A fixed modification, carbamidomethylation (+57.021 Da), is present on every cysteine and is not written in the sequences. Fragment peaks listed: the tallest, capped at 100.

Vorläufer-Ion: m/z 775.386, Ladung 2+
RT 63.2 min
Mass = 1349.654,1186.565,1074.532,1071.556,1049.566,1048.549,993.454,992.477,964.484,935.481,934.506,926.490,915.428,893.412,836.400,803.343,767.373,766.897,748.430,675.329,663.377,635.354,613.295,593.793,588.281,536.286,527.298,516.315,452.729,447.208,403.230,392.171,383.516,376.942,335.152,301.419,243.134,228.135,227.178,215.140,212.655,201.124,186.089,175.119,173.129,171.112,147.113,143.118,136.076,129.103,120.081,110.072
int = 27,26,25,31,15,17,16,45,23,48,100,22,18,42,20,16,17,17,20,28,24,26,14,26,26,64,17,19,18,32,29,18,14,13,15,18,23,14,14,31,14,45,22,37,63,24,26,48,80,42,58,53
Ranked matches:
  SIYDHGELLEFAR | very high, 99%
Modifications: none
Elemental formula: C70H104N18O22
Theoretical neutral mass: 1548.7573 Da
Backbone bonds with an ion: 7 of 12
Protein: N-acetyltaurine hydrolase (pter, Q0P3Z2)
Location: 234-246
Measured neutral mass: 1548.757 Da
Order taken from the database: S1-I2, G6-E7, L9-A12
Fragment ions:
y1 175.12
y5 635.35
y6 748.43
y8 934.51
y9 1071.56
y9^2+ 536.29
y10 1186.57
y10^2+ 593.79
y11 1349.65
y11^2+ 675.33
b2 201.12
b8 915.43
a2 173.13
internal EL-28 215.14
internal LL 227.18
internal EL 243.13
immonium H 110.07
immonium F 120.08
immonium Y 136.08

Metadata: Source species: Danio rerio. Conditions of this sample: material: gastrointestinal tract. Proteolysis: trypsin. Measured on Q Exactive HF (HCD).